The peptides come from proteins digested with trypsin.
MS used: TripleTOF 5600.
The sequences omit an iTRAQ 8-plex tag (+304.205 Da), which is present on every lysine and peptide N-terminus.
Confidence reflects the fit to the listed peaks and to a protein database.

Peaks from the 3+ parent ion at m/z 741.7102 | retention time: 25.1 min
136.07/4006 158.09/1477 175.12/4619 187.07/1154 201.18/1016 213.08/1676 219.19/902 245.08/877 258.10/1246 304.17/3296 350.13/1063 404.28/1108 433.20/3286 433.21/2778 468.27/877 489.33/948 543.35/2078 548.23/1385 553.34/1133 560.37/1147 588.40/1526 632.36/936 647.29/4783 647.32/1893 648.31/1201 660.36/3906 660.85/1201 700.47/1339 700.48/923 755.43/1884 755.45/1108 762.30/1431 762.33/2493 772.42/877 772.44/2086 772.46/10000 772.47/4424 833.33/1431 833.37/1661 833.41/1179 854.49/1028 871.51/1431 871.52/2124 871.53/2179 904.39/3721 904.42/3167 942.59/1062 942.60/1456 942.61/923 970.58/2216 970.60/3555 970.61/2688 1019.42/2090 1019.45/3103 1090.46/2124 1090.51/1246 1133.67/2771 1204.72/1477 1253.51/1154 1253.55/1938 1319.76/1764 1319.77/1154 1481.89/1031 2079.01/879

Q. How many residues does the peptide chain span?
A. Length: 17 residues.

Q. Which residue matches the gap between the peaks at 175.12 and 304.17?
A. Measured gap 129.05 versus residue mass 129.04: a match to glutamate (E).

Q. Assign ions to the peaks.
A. b4 772.46, y5 647.29, y1 175.12, Y immonium 136.07, b9^2+ 660.36, y8 904.39, b6 970.60, y2 304.17, y3 433.21, b7 1133.67, y6 762.33, b5 871.53, y10 1090.46, y9 1019.42, b2-NH3 543.35, b4-NH3 755.43, b9 1319.76, PD internal 213.08, y7 833.37, y1-NH3 158.09, b8 1204.72, a6 942.60, y4 548.23, ADA internal 258.10, AD internal 187.07, y11 1253.51, b2 560.37, b1 404.28, YAD internal 350.13, b5-NH3 854.49, DE internal 245.08

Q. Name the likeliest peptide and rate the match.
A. VRPDVVYADAADVDEER
How sure: 99%
Alternative assignments: nothing close

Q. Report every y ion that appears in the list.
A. y1, y2, y3, y4, y5, y6, y7, y8, y9, y10 and y11.

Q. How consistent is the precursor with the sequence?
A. Using the theoretical m/z of 741.7113, one obtains an error of -1.5 ppm.

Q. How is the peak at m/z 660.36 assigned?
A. m/z 660.36 is due to b9^2+, that is, the first 9 residues (VRPDVVYAD), charge 2+.

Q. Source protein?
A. Ribonuclease HII (rnhB, A0A097QW84), residues 99 to 115.